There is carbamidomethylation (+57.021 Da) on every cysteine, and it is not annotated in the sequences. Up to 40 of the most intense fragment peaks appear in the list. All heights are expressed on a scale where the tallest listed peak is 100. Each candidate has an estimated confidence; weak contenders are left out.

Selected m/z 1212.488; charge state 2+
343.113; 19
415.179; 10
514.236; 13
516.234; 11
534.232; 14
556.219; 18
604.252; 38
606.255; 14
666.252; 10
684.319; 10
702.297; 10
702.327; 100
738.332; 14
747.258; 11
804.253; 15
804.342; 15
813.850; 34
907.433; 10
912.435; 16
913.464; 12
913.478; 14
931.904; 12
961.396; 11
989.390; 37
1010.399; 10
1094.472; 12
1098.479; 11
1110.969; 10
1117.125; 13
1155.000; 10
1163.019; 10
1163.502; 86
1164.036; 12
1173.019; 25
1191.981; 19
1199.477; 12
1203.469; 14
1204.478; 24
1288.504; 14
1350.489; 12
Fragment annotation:
y4: 534.232
y6 +PA: 702.327
b5: 604.252
b8 +PCQ: 989.390
b11 +PDS: 1288.504
b18^2: 1010.399
y4-18: 516.234
y6-18: 684.319
b18-98^2: 961.396
parent-98^2: 1163.502
Assignment: RSEACPCQPDSGS[Phospho]PLPAEEEK [fairly confident, 85%]
Modifications: phosphorylation on S13
Formula: C94H151N28O41PS2
Calculated monoisotopic mass: 2422.9771 Da
Matched intensity: 43%
From protein: Protein scribble homolog (SCRIB, Q14160)
Protein's organism: Homo sapiens
Order taken from the database: R1-C5, P6-Q8, P9-S11, G12-L15, P16-A17, E19-K21

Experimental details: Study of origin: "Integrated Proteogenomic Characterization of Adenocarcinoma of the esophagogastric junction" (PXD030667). The sample analysed here came from Homo sapiens. Digestion protease: trypsin. Data acquired on autoflex.